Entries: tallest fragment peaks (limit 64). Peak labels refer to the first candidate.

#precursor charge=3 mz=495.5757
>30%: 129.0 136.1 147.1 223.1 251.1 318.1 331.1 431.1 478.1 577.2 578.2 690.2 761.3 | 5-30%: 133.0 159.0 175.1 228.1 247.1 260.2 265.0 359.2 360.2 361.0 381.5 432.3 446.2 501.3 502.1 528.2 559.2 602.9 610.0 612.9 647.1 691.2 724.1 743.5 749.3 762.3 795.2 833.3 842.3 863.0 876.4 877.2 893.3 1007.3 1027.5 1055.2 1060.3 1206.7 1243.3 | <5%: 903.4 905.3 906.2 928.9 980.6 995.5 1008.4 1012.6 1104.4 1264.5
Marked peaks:
129.0,y1-H2O
136.1,Y immonium
147.1,y1
223.1,a2
251.1,b2
260.2,y2
331.1,y3
381.5,y7++
446.2,y4
478.1,b4
559.2,y5-H2O
577.2,y5
690.2,y6
691.2,y6 iso1
724.1,b6
761.3,y7
762.3,y7 iso1
795.2,b7
876.4,y8
1007.3,y9
1008.4,y9 iso1
1104.4,y10-NH3
Candidates, best first:
* SYLNMDAIMDAIK, 99%
Modified residues: none
Molecular formula: C64H105N15O21S2
Precursor mass error: +0.1 ppm
Cleavages seen: 10 of 12
Protein: Propionyl-CoA carboxylase alpha chain, mitochondrial (pcca.L, A0A1L8HH71)
Position in protein: 116-128
Taxon: Xenopus laevis
Order not shown by the fragments: S1-Y2, L3-N4

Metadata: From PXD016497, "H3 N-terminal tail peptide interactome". Species sampled: Xenopus laevis. Experimental condition: material: egg extract; extract: biotinylated H3.3 N-terminal tail peptide pull-down, streptavidin beads. Digest: trypsin. Spectra from Orbitrap Fusion, fragmentation method HCD. Fragment tolerance: 0.5 m/z.